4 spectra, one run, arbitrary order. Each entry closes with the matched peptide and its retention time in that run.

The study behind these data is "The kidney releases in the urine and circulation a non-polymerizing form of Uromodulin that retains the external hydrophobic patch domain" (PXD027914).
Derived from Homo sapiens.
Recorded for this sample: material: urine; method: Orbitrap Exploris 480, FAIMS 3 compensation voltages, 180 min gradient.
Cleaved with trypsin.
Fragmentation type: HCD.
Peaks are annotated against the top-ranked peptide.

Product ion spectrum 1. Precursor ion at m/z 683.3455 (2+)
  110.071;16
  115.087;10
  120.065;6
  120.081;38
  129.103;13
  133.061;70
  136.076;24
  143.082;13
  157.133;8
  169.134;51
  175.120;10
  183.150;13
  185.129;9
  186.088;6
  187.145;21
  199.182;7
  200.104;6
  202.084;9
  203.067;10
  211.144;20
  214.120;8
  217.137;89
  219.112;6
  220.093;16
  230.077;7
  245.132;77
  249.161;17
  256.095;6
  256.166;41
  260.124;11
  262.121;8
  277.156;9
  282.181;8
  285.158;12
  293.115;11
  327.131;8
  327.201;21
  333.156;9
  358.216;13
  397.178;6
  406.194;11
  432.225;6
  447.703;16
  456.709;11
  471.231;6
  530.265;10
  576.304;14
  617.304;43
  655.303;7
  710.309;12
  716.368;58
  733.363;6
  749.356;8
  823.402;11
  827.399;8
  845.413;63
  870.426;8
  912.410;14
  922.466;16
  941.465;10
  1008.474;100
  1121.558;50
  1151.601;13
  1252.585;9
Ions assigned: 1008.474 is y9; 217.137 is a2; 245.132 is b2; 845.413 is y8; 716.368 is y7; 1121.558 is y10; 617.304 is y6; 136.076 is imm(Y); 249.161 is IY-CO internal; 358.216 is b3; 293.115 is YE internal; 406.194 is IYE internal; 260.124 is y3; 530.265 is y5; 202.084 is SN internal; 277.156 is IY internal; 827.399 is y8-H2O
Peptide call: LMIYEVSNRPSG
Estimated probability: 99%
Elution time: 54.9 minutes

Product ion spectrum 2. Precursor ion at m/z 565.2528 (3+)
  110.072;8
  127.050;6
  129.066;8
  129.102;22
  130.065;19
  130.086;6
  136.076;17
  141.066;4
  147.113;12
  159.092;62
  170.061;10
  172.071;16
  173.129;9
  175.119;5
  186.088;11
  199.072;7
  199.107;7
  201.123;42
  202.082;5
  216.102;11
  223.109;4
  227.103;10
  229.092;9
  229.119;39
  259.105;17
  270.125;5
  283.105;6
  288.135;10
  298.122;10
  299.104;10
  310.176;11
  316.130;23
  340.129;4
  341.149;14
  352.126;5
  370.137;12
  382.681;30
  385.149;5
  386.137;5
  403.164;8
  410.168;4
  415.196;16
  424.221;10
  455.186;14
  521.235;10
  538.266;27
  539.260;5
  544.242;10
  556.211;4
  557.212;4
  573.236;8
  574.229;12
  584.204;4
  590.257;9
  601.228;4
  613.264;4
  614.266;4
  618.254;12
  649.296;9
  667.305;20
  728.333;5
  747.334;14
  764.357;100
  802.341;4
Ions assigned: 764.357 is y6; 159.092 is imm(W); 201.123 is a2; 229.119 is b2; 382.681 is y6^2+; 538.266 is y4; 316.130 is EW internal; 129.102 is y1-H2O; 667.305 is y5; 259.105 is SNG internal; 136.076 is imm(Y); 415.196 is b3; 172.071 is NG internal; 747.334 is y6-NH3; 341.149 is PEN internal; 147.113 is y1; 618.254 is PENNY internal; 186.088 is GQ internal; 310.176 is y2; 298.122 is EW-H2O internal; 544.242 is b4; 424.221 is y3; 288.135 is EW-CO internal; 521.235 is y4-NH3; 227.103 is PE internal; 649.296 is y5-H2O; 229.092 is NN internal; 403.164 is WES internal; 199.107 is PE-CO internal; 130.086 is y1-NH3; 202.082 is SN internal; 385.149 is WES-H2O internal; 802.341 is b7; 613.264 is b5-H2O
Peptide call: VEWESNGQPENNYK
Estimated probability: 99%
Elution time: 35.4 minutes

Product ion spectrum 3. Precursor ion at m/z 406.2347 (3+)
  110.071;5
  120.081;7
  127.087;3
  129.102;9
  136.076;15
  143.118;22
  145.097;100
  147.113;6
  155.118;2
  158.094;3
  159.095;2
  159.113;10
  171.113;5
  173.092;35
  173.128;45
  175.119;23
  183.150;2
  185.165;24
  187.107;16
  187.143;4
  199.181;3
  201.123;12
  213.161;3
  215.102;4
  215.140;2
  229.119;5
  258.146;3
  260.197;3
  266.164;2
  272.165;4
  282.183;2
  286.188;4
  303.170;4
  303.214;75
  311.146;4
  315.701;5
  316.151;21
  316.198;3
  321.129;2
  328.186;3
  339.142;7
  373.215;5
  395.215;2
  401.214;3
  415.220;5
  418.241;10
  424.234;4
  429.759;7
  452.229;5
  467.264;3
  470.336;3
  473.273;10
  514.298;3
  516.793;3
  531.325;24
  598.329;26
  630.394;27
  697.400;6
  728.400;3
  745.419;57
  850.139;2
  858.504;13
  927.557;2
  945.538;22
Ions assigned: 145.097 is a2; 303.214 is y2; 745.419 is y6; 173.128 is SL-CO internal; 173.092 is b2; 630.394 is y5; 531.325 is y4; 185.165 is VL-CO internal; 175.119 is y1; 945.538 is y8; 143.118 is AV-CO internal; 316.151 is SLD internal; 187.107 is VS internal; 858.504 is y7; 201.123 is SL internal; 473.273 is y8^2+; 418.241 is y3; 159.113 is VS-CO internal; 429.759 is y7^2+; 171.113 is AV internal; 415.220 is VSLD internal; 373.215 is y6^2+; 315.701 is y5^2+; 229.119 is LD internal; 286.188 is y2-NH3; 215.102 is DV internal; 328.186 is LDV internal; 514.298 is y4-NH3; 158.094 is y1-NH3; 213.161 is VL internal; 258.146 is AVS internal; 401.214 is y3-NH3; 728.400 is y6-NH3; 266.164 is y4^2+
Peptide call: TAVSLDVLDKR
Estimated probability: 99%
Elution time: 49.2 minutes

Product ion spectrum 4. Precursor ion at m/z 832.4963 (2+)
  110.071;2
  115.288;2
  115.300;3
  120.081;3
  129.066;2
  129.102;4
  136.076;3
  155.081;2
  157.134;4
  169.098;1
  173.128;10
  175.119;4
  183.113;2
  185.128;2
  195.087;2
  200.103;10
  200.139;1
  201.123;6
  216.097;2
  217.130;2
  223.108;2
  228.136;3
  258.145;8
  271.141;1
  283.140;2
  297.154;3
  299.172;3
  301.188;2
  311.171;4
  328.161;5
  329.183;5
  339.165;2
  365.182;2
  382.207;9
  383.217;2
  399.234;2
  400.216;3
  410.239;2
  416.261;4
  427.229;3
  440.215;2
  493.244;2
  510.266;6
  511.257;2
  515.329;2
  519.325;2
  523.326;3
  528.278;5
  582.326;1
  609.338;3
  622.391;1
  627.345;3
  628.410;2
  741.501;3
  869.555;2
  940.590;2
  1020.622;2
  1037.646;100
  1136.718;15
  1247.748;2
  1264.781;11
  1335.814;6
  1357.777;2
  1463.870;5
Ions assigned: 1037.646 is y10; 1136.718 is y11; 1264.781 is y12; 173.128 is a2; 200.103 is AQ internal; 382.207 is b5-H2O; 258.145 is b3; 510.266 is b6-H2O; 1335.814 is y13; 201.123 is b2; 1463.870 is y15; 329.183 is b4; 328.161 is GAAQ internal; 528.278 is b6; 175.119 is y1; 416.261 is y4; 157.134 is AL-CO internal; 311.171 is b4-H2O; 609.338 is b7-H2O; 400.216 is b5; 627.345 is b7; 228.136 is QV internal; 523.326 is PAQLL internal; 299.172 is AQV internal; 297.154 is PAQ internal; 741.501 is y7; 1247.748 is y12-NH3; 183.113 is b2-H2O; 511.257 is b6-NH3; 869.555 is y8; 515.329 is y5; 410.239 is PAQL internal; 129.066 is GA internal; 940.590 is y9; 399.234 is y4-NH3; 1020.622 is y10-NH3; 628.410 is y6; 519.325 is y10^2+; 185.128 is AL internal; 301.188 is a4; 271.141 is AAQ internal; 622.391 is PAQLLV internal; 200.139 is QV-CO internal; 169.098 is PA internal
Peptide call: TVGAAQVPAQLLVGALR
Estimated probability: 99%
Elution time: 109.8 minutes